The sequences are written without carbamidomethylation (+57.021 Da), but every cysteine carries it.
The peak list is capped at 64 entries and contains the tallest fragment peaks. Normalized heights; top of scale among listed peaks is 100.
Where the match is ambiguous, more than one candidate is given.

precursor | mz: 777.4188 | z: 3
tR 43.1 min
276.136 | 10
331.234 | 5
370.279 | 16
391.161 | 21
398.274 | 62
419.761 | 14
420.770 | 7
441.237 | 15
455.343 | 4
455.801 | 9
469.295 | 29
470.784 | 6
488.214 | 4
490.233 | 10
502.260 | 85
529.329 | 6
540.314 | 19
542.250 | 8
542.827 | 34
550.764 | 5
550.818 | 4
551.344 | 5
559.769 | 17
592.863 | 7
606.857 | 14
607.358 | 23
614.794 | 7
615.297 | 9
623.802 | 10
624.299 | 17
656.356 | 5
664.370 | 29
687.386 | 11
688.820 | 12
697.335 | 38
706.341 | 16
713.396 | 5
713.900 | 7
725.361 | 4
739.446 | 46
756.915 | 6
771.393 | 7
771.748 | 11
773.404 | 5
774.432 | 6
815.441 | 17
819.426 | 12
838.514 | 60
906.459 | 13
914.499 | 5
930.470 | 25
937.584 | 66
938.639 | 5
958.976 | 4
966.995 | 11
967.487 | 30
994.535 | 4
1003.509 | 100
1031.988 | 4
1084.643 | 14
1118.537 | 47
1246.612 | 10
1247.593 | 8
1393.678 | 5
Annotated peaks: y3+ 331.234, y6+ 706.341, y7+ 819.426, y8+ 906.459, y9+ 1003.509, y9++ 502.260, y10+ 1118.537, y10++ 559.769, y11++ 623.802, y12++ 697.335, y17++ 966.995, b4+ 398.274, b7+ 739.446, b8+ 838.514, b8++ 419.761, b9+ 937.584, b9++ 469.295, b10+ 1084.643, b10++ 542.827, b11++ 606.857, b12++ 664.370, y10-H2O++ 550.764, y11-H2O++ 614.794, y12-NH3++ 688.820, a4+ 370.279, prec-NH3+++ 771.748, int. FQD 391.161, int. FQDP 488.214, int. PPFVV 540.314, int. PPFVVF 687.386, y11-H2O++ isotope 615.297
Interpretation: KLGVPPFVVFQDPSIEDMALK
Posterior probability: 50%
Alternative assignments: KLGVPPFVVFQDPSLEDMALK (50%)

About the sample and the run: The sample was obtained from Flavobacterium sp. F52. Recorded for this sample: strain: DSM2064 (UW101); material: whole cells; medium: minimal A medium with glucose. Enzyme: trypsin. For these measurements the instrument was Orbitrap Fusion.